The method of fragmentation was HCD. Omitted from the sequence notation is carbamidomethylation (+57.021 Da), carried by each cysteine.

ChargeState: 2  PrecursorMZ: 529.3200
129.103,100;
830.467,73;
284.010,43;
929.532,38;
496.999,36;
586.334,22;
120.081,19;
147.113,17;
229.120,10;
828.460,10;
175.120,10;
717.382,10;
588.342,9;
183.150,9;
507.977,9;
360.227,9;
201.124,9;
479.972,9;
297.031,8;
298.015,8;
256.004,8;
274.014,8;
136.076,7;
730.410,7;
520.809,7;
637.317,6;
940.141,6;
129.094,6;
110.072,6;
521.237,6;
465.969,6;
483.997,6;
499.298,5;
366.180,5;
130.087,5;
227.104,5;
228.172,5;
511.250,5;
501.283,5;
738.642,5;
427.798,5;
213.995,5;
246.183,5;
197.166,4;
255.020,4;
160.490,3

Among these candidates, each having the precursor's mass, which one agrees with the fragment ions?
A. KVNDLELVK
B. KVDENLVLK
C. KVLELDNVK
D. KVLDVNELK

C, that is, KVLELDNVK. Matched b and y ions: 6 for A, 4 for B, 8 for C and 5 for D.

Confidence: near certain, 99%
Assigned peaks: 129.103 is y1-H2O | 130.087 is y1-NH3 | 147.113 is y1 | 228.172 is b2 | 246.183 is y2 | 360.227 is y3 | 520.809 is prec-NH3²⁺ | 588.342 is y5 | 717.382 is y6 | 830.467 is y7 | 929.532 is y8